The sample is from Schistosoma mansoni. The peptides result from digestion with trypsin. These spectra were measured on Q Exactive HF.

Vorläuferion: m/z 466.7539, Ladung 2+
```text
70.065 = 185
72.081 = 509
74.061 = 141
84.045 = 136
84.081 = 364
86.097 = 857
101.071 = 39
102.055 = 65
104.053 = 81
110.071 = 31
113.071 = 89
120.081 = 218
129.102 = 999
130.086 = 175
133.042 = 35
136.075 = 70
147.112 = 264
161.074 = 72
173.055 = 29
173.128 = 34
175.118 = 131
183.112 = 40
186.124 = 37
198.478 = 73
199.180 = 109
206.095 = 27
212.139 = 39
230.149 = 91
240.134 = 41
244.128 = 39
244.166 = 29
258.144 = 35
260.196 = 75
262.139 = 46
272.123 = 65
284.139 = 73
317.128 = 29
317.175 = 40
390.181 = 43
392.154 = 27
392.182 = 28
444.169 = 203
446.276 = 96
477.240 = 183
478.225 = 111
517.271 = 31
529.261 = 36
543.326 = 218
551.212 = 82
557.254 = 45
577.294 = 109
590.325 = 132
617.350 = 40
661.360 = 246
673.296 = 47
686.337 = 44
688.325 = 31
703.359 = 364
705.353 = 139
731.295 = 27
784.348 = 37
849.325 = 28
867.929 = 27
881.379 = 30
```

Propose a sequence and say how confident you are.
TKC[+57.0215]PWLK [99%]

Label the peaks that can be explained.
{"70.065": "P immonium", "74.061": "a1", "84.081": "K-NH3 immonium", "86.097": "L/I immonium", "129.102": "y1-H2O", "130.086": "y1-NH3", "133.042": "C(cam) immonium", "147.112": "y1", "212.139": "b2-H2O", "230.149": "b2", "260.196": "y2", "390.181": "b3", "444.169": "int(C[+57.0215]PW)", "446.276": "y3", "543.326": "y4", "557.254": "int(C[+57.0215]PWL)", "686.337": "y5-NH3", "703.359": "y5"}
Probable second peptide in the scan: DGVALSAGSR (2+), giving b2 173.055, y1 175.118, b3 272.123, y5 477.240, y6 590.325, y7 661.360